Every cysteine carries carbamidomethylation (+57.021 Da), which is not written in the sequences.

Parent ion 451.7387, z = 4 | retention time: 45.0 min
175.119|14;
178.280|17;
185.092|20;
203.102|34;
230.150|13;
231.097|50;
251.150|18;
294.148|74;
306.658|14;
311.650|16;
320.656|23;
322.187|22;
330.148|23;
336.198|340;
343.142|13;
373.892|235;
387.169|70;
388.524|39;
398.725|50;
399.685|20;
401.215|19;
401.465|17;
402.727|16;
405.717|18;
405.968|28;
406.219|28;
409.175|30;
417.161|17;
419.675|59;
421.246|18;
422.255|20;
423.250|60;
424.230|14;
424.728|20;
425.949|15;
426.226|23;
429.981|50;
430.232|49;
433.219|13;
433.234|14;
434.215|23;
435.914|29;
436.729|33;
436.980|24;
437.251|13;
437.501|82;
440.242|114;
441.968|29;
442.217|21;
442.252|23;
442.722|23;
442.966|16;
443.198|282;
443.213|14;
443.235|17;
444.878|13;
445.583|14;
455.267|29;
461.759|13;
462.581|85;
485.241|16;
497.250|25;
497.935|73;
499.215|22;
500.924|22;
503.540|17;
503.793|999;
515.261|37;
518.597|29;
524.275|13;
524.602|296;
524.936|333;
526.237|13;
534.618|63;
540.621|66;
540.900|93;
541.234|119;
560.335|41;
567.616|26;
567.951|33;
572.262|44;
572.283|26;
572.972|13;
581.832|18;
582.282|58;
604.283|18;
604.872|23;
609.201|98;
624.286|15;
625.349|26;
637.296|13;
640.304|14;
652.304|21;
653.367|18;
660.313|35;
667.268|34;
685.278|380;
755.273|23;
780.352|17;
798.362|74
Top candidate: SPQGEGEIPLHRGEAVK (99%)
Chemical formula: C77H126N24O26; Mass error: -1.0 ppm; Intensity explained: 45%; Protein match: SH3 and multiple ankyrin repeat domains protein 3 (Shank3, Q4ACU6)
Ions assigned: 503.79 is y9++; 685.28 is b7; 336.20 is y9+++; 373.89 is y10+++; 798.36 is b8; 497.94 is y14+++; 540.62 is y15+++; 398.73 is y7++; 429.98 is y16++++; 430.23 is y16++++ 13C; 560.34 is y10++; 667.27 is b7-H2O; 435.91 is y12+++; 455.27 is y8++; 406.22 is y15++++ 13C2; 405.97 is y15++++ 13C; 499.22 is b5; 185.09 is b2; 405.72 is y15++++; 251.15 is internal-LH; 653.37 is y12++; 780.35 is b8-H2O; 572.97 is y16+++

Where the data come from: In terms of species, the sample is from Mus musculus. Conditions of this sample: material: hippocampal synaptosomes; treatment: DSSO cross-linking. Proteolysis was carried out with trypsin. These are CID spectra acquired on LTQ Orbitrap.